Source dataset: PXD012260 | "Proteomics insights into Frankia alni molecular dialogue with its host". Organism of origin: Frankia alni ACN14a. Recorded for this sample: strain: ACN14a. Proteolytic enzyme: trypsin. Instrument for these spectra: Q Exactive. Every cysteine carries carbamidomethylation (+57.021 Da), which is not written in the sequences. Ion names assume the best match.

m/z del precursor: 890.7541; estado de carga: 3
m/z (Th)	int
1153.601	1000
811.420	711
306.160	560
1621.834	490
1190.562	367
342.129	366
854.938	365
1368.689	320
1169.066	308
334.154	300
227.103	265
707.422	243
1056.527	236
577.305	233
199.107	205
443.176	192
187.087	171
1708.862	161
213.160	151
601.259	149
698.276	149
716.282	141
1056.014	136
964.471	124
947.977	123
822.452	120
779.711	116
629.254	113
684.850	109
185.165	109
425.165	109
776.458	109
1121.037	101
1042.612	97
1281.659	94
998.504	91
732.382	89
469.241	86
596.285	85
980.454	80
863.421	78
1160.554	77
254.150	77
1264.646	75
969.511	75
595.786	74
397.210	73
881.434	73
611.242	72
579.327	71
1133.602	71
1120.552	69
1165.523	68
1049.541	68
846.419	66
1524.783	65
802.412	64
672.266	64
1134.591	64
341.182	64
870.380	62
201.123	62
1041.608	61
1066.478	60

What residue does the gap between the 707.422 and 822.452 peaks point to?
The match is aspartate (D): gap 115.030, residue mass 115.027.

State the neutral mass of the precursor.
Neutral mass = 3 × (m/z − 1.00728) = 2669.240 Da.

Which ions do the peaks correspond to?
199.107 (internal PE-CO) | 227.103 (internal PE) | 254.150 (internal PGV) | 306.160 (a2) | 334.154 (b2) | 341.182 (internal SPGV) | 342.129 (internal PED) | 443.176 (internal PEDT) | 469.241 (internal PGVSQ) | 577.305 (y9^2) | 579.327 (y4) | 629.254 (internal PEDTW) | 684.850 (y11^2) | 707.422 (y5) | 779.711 (y20^3) | 802.412 (y14-H2O^2) | 811.420 (y14^2) | 822.452 (y6) | 846.419 (y15-NH3^2) | 854.938 (y15^2) | 947.977 (y16^2) | 969.511 (y7) | 998.504 (y17^2) | 1056.014 (y18^2) | 1153.601 (y9) | 1160.554 (y20-NH3^2) | 1169.066 (y20^2) | 1264.646 (y10-NH3) | 1281.659 (y10) | 1368.689 (y11) | 1524.783 (y13) | 1621.834 (y14) | 1708.862 (y15)

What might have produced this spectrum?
{"FWPEDTWSPGVSQPSFDKQYIR": "90%"}